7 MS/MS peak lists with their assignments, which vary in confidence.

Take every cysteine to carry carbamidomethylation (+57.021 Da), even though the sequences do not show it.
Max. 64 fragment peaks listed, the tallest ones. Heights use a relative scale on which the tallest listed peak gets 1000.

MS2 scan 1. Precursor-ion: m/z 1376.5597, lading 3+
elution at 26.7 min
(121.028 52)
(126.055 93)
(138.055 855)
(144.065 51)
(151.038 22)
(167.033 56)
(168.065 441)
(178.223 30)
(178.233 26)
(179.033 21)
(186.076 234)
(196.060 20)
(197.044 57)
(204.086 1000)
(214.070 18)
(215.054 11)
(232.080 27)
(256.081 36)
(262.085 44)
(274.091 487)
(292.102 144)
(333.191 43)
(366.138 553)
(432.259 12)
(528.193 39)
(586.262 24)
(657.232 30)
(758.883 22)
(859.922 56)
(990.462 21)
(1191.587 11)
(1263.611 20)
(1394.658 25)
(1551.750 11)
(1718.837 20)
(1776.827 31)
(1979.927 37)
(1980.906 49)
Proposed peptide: TCPAGVMGENNTLVWK carrying about 2351 Da of N-glycan of unsettled composition
Probability correct: 90%
Alternatives: none close
Peak identities: 138.055 (HexNAc fragment) | 144.065 (HexNAc fragment) | 168.065 (HexNAc-2H2O) | 186.076 (HexNAc-H2O) | 204.086 (HexNAc) | 262.085 (b2) | 333.191 (y2) | 366.138 (HexHexNAc) | 432.259 (y3) | 528.193 (Hex2HexNAc) | 586.262 (b6) | 990.462 (Y1 2+) | 1191.587 (y10) | 1776.827 (Y0) | 1979.927 (Y1)

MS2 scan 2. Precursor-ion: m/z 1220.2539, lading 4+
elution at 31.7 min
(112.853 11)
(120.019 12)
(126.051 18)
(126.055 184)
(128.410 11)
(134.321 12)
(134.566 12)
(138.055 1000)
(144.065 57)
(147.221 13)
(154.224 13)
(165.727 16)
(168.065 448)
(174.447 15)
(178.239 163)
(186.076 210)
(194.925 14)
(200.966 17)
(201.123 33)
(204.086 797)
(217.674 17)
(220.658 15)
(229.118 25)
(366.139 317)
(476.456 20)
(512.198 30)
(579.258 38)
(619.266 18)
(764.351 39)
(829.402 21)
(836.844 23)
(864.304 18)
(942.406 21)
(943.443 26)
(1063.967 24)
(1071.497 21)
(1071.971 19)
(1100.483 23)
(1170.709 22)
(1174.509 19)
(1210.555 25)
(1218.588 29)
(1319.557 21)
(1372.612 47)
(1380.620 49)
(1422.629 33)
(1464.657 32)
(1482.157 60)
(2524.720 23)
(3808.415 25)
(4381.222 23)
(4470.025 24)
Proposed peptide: DIVSSDFLSNMSMDFQNHLGSCQK carrying about 2118 Da of N-glycan of unsettled composition
Probability correct: 90%
Alternatives: none close
Peak identities: 138.055 (HexNAc fragment) | 144.065 (HexNAc fragment) | 168.065 (HexNAc-2H2O) | 186.076 (HexNAc-H2O) | 201.123 (a2) | 204.086 (HexNAc) | 229.118 (b2) | 366.139 (HexHexNAc) | 512.198 (HexHexNAcFuc) | 579.258 (y5) | 764.351 (b7) | 829.402 (y7) | 942.406 (y16 2+) | 943.443 (y8) | 1063.967 (y18-NH3 2+) | 1071.497 (y9) | 1218.588 (y10) | 1380.620 (Y0 2+) | 1464.657 (y12) | 1482.157 (Y1 2+)

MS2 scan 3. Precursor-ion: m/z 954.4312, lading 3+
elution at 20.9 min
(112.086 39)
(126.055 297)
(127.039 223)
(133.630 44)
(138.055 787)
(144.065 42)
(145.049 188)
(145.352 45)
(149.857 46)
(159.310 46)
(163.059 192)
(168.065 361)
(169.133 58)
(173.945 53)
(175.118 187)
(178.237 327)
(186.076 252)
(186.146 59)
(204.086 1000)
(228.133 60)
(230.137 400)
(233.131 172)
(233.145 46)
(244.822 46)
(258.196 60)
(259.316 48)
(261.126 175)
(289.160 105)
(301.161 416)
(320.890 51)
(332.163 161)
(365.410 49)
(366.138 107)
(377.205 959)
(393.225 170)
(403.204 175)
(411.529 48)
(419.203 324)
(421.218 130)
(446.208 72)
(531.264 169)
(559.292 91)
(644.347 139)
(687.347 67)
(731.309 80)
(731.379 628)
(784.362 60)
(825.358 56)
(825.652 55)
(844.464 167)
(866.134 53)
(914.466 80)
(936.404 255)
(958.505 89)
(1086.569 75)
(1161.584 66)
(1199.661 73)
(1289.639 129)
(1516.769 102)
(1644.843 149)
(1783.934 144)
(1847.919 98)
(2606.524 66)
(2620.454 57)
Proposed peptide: M(+15.99)LANLQN(+1216.42)ISLQNNR
Probability correct: 90%
Alternatives: none close
Peak identities: 112.086 (R-NH3 immonium) | 138.055 (HexNAc fragment) | 144.065 (HexNAc fragment) | 168.065 (HexNAc-2H2O) | 175.118 (y1) | 186.076 (HexNAc-H2O) | 204.086 (HexNAc) | 228.133 (int. NL) | 233.131 (a2) | 261.126 (b2) | 289.160 (y2) | 332.163 (b3) | 366.138 (HexHexNAc) | 403.204 (y3) | 446.208 (b4) | 531.264 (y4) | 559.292 (b5) | 644.347 (y5) | 687.347 (b6) | 731.379 (y6) | 784.362 (b7-NH3) | 844.464 (y7) | 914.466 (b8) | 958.505 (y8) | 1086.569 (y9) | 1199.661 (y10) | 1644.843 (Y0) | 1847.919 (Y1)

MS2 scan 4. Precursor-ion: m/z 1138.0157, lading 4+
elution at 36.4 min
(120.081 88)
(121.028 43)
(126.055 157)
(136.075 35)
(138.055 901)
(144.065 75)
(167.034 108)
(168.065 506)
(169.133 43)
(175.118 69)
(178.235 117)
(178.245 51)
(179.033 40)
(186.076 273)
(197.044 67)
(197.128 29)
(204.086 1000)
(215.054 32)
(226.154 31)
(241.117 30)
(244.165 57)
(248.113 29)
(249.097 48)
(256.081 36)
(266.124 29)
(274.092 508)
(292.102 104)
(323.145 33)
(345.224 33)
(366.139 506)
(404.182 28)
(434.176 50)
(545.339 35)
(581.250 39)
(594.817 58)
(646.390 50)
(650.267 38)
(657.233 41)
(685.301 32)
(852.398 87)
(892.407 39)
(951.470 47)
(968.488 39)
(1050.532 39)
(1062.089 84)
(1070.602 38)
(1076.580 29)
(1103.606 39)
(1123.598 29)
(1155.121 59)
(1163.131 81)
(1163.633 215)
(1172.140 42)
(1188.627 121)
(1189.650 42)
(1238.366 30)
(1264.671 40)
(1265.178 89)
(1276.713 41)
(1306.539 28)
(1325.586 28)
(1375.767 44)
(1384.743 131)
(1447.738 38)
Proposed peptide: QHGQFSLAVVSLN(+2407.85)ITSLGLR as its M+1 isotope
Probability correct: 90%
Alternatives: none close
Peak identities: 120.081 (F immonium) | 138.055 (HexNAc fragment) | 144.065 (HexNAc fragment) | 168.065 (HexNAc-2H2O) | 175.118 (y1) | 186.076 (HexNAc-H2O) | 204.086 (HexNAc) | 248.113 (b2-H2O) | 249.097 (b2-NH3) | 266.124 (b2) | 274.092 (NeuAc-H2O) | 292.102 (NeuAc) | 323.145 (b3) | 345.224 (y3) | 366.139 (HexHexNAc) | 434.176 (b4-NH3) | 545.339 (y5) | 581.250 (b5-NH3) | 646.390 (y6) | 657.233 (HexHexNAcNeuAc) | 685.301 (b6) | 852.398 (b8-NH3) | 951.470 (b9-NH3) | 968.488 (b9) | 1050.532 (b10-NH3) | 1070.602 (Y0 2+) | 1172.140 (Y1 2+)

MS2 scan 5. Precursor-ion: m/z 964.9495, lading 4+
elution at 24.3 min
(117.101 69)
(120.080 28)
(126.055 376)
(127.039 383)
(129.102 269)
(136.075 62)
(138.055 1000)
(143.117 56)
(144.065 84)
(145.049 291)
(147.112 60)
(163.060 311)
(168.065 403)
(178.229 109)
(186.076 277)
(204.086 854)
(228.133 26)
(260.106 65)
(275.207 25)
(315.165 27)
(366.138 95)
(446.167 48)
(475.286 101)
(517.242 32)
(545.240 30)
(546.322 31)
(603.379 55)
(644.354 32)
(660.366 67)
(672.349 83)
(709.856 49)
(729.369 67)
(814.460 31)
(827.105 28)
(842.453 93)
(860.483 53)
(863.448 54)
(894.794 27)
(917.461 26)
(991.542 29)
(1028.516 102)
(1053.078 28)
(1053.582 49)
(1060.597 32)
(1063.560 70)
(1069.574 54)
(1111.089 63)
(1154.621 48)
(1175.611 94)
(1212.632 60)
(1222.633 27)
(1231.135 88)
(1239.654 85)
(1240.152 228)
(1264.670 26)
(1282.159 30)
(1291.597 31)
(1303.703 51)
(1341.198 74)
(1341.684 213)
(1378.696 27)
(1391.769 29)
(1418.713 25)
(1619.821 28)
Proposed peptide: KVCNGIGIGEFKDSLSIN(+1378.48)ATNIK
Probability correct: 90%
Alternatives: none close
Peak identities: 120.080 (F immonium) | 129.102 (y1-H2O) | 138.055 (HexNAc fragment) | 144.065 (HexNAc fragment) | 147.112 (y1) | 168.065 (HexNAc-2H2O) | 186.076 (HexNAc-H2O) | 204.086 (HexNAc) | 228.133 (int. IN) | 260.106 (int. VC) | 315.165 (int. SIN) | 366.138 (HexHexNAc) | 475.286 (y4) | 546.322 (y5) | 644.354 (a6) | 660.366 (y6) | 672.349 (b6) | 709.856 (b13 2+) | 729.369 (b7) | 814.460 (a8) | 842.453 (b8) | 860.483 (y8) | 1028.516 (b10) | 1060.597 (y10) | 1239.654 (Y0 2+) | 1240.152 (Y0 2+ isotope) | 1341.198 (Y1 2+) | 1418.713 (b13) | 1619.821 (y15-NH3)

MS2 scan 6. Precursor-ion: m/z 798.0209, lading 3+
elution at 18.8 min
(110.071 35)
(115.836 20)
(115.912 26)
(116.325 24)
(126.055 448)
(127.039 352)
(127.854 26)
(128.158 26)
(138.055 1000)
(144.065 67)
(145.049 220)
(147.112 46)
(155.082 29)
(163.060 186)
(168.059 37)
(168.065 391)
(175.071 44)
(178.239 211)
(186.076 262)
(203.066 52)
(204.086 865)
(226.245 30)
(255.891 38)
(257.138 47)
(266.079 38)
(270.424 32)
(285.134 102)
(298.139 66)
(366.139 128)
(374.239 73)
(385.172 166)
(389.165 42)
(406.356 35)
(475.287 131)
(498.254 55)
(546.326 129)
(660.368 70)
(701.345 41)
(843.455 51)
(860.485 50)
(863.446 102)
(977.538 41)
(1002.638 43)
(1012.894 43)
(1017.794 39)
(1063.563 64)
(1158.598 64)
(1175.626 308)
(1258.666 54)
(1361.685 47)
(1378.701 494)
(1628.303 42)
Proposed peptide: DSLSIN(+1216.42)ATNIK
Probability correct: 90%
Alternatives: none close
Peak identities: 138.055 (HexNAc fragment) | 144.065 (HexNAc fragment) | 147.112 (y1) | 168.065 (HexNAc-2H2O) | 175.071 (a2) | 186.076 (HexNAc-H2O) | 203.066 (b2) | 204.086 (HexNAc) | 298.139 (b3-H2O) | 366.139 (HexHexNAc) | 374.239 (y3) | 385.172 (b4-H2O) | 475.287 (y4) | 498.254 (b5-H2O) | 546.326 (y5) | 660.368 (y6) | 701.345 (b7) | 843.455 (y8-NH3) | 860.485 (y8) | 1175.626 (Y0) | 1378.701 (Y1)

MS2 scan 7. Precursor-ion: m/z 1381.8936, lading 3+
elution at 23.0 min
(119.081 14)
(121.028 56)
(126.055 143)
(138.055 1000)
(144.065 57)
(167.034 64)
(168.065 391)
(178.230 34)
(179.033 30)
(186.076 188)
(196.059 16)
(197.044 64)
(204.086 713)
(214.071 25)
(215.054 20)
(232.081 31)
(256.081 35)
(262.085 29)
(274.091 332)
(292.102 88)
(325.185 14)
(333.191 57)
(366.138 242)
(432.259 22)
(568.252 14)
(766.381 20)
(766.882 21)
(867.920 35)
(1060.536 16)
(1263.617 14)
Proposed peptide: none found

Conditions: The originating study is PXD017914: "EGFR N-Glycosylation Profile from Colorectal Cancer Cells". Species: Homo sapiens. EGFR immunoprecipitation, SDS-PAGE, excision of ~170 kDa band, reduction/alkylation, in-gel trypsin digestion; C18 nano-LC on Orbitrap Fusion Lumos, DDA top-10 HCD with HexNAc oxonium ion (m/z 204.087) product-ion-triggered HCD/CID scans. The digestion used trypsin. Method used for fragmentation: HCD.